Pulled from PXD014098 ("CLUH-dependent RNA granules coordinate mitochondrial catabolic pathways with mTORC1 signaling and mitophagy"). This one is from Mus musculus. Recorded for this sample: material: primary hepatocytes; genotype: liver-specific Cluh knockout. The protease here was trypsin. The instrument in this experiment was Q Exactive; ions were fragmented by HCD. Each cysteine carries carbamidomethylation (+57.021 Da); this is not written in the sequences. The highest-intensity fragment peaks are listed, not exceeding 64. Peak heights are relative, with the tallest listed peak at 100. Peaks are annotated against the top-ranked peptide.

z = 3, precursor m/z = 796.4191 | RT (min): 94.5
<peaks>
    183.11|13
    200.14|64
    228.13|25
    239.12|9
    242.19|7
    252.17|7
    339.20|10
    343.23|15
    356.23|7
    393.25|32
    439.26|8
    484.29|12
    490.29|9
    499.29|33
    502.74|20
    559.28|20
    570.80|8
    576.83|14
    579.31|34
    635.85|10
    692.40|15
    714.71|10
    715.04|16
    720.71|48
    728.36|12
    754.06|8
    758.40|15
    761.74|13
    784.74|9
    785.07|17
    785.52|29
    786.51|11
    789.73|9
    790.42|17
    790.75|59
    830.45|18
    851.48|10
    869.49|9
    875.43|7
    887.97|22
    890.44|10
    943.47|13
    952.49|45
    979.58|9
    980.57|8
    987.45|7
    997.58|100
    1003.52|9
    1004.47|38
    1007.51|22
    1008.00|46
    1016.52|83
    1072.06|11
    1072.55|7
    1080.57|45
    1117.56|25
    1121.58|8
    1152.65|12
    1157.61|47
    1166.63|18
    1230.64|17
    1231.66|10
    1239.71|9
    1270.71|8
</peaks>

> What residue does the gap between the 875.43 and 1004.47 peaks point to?
The two peaks differ by 129.04; this matches glutamate (E), residue mass 129.04.

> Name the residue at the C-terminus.
The residue is lysine (K).

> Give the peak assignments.
200.14: a2; 228.13: b2; 242.19: int. LK; 339.20: b3-NH3; 343.23: y3; 356.23: b3; 393.25: y7++; 484.29: b4; 490.29: y9-H2O++; 499.29: y9++; 502.74: b8++; 559.28: b9++; 570.80: y10-NH3++; 579.31: y10++; 635.85: y11++; 692.40: y12++; 720.71: y18+++; 728.36: b6; 758.40: y19+++; 790.42: parent-H2O+++; 790.75: parent-NH3+++; 830.45: y14++; 875.43: b7; 887.97: y15++; 943.47: y16-H2O++; 952.49: y16++; 979.58: y9-H2O; 980.57: y9-NH3; 987.45: b8-NH3; 997.58: y9; 1004.47: b8; 1007.51: y17-H2O++; 1008.00: y17-NH3++; 1016.52: y17++; 1072.06: y18-NH3++; 1080.57: y18++; 1117.56: b9; 1157.61: y10; 1230.64: b10; 1270.71: y11

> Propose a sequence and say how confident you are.
NLKQEDFELLCPDGTRKPVK
Reliability: secure